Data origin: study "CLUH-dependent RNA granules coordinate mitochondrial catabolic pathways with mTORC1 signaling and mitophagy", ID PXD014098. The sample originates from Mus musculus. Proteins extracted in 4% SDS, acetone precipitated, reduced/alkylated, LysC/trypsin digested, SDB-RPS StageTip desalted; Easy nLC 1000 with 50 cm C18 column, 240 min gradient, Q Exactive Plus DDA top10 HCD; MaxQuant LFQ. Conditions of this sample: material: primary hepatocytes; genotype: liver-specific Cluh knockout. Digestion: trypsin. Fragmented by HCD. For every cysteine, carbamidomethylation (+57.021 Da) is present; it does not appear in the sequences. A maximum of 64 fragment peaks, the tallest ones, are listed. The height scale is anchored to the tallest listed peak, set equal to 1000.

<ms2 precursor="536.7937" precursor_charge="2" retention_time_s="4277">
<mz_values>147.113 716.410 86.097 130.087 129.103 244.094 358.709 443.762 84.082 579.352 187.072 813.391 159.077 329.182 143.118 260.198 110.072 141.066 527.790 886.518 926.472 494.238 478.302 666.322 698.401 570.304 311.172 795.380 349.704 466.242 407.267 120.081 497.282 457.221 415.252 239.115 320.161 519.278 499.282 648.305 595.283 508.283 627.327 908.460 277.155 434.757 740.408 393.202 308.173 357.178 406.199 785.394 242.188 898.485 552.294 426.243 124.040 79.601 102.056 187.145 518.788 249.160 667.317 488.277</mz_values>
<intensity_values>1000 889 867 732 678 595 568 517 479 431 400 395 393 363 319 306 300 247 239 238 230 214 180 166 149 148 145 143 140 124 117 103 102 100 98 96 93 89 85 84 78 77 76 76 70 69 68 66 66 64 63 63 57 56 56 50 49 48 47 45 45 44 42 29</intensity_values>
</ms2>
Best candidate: GEGIHTAFLK [99%]
Mods: none
Matched intensity: 87%
Bond coverage: 9 of 9
From protein: Carbamoyl-phosphate synthase [ammonia], mitochondrial (Cps1, Q8C196)
Position in protein: 1339-1348
Organism: Mus musculus
Neutral mass: 1071.573 Da
Specificity: one end was not made by the enzyme
Fragment annotation: K-NH3 immonium (84.08) | L/I immonium (86.10) | E immonium (102.06) | H immonium (110.07) | F immonium (120.08) | y1-H2O (129.10) | y1-NH3 (130.09) | y1 (147.11) | a2 (159.08) | b2 (187.07) | internal HT (239.12) | y2-H2O (242.19) | b3 (244.09) | y2 (260.20) | internal GIH (308.17) | internal TAF (320.16) | a4 (329.18) | y6-H2O²⁺ (349.70) | b4 (357.18) | y6²⁺ (358.71) | y3 (407.27) | y7²⁺ (415.25) | y8-H2O²⁺ (434.76) | y8²⁺ (443.76) | internal HTAF (457.22) | a5 (466.24) | y4 (478.30) | b5 (494.24) | y9-H2O²⁺ (499.28) | y9²⁺ (508.28) | prec-H2O²⁺ (527.79) | y5 (579.35) | b6 (595.28) | b7-H2O (648.31) | b7 (666.32) | y6-H2O (698.40) | y6 (716.41) | a8 (785.39) | b8-H2O (795.38) | b8 (813.39) | y8 (886.52) | a9 (898.49) | b9-H2O (908.46) | b9 (926.47)